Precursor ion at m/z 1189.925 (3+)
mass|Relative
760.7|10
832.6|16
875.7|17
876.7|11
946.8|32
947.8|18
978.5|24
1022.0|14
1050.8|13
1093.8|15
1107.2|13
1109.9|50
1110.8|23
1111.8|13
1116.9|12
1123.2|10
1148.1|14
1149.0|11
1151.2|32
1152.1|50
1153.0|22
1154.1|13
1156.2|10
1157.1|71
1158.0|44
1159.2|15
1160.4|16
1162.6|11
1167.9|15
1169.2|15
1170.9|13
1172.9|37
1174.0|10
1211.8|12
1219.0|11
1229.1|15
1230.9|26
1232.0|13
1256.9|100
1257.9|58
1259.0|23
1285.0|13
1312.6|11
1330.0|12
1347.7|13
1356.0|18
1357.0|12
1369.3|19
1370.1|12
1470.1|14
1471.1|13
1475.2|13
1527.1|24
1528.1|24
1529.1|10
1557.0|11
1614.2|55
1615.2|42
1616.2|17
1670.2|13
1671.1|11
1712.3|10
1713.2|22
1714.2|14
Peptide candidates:
1. SGKPSYPDPWVDQVLWVSGNVFYADWNSLLK: 99%
PTMs: none
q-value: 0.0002
Neutral mass: 3566.753 Da
Peak labels:
ion	m/z
y6	760.7
b8	832.6
y7	875.7
y7+i	876.7
y8	946.8
y8+i	947.8
b20^2	1107.2
y9	1109.9
y9+i	1110.8
y10	1256.9
y10+i	1257.9
y11	1356.0
y11+i	1357.0
y12	1470.1
y12+i	1471.1
y25^2	1475.2
y13	1527.1
y13+i	1528.1
b14	1557.0
y14	1614.2
y14+i	1615.2
b15	1670.2
b15+i	1671.1
y15	1713.2
y15+i	1714.2

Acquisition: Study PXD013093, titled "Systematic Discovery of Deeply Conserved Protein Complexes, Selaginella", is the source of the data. Species: Selaginella moellendorffii. Experimental condition: run type: fraction series; material: green tissue; extract: native protein extract, size exclusion chromatography; fraction: SEC fraction 23. The digesting enzyme was trypsin. Spectrometer: Orbitrap Fusion Lumos. Fragment tolerance: 0.5 m/z.